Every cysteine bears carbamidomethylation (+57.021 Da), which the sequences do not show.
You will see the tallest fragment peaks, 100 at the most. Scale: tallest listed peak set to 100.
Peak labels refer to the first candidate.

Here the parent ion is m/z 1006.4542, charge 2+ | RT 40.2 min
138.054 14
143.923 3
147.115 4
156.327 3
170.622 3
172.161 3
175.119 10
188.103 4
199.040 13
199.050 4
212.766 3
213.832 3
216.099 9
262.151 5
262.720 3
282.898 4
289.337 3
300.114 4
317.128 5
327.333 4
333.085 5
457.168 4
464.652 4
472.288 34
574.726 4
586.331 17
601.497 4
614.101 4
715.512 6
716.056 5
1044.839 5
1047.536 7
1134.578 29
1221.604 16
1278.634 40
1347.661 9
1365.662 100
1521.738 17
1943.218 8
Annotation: {"y1": 175.119, "y2": 262.151, "y4": 472.288, "y5": 586.331, "y10": 1047.536, "y11": 1134.578, "y12": 1221.604, "y13": 1278.634, "y14": 1365.662, "y16": 1521.738, "b2": 216.099, "y14-H2O": 1347.661, "a2": 188.103, "int CGV": 317.128, "int DCG": 333.085}
Best hit: NTDCGVSGSSSSSSLNPLSR
Conf.: 99%
Calculated mass: 2010.8913 Da
Precursor error: +1.3 ppm
Bond coverage: 11 of 19
Organism: Schistosoma mansoni
Precursor neutral mass: 2010.894 Da
Order not fixed by the main ion series: N1-T2, D3-C4, G5-V6, S11-L15, P17-L18

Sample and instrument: Sample organism: Schistosoma mansoni. The sample: material: esophageal fragment; time: adult, 45 days after mouse infection. The digestion used trypsin.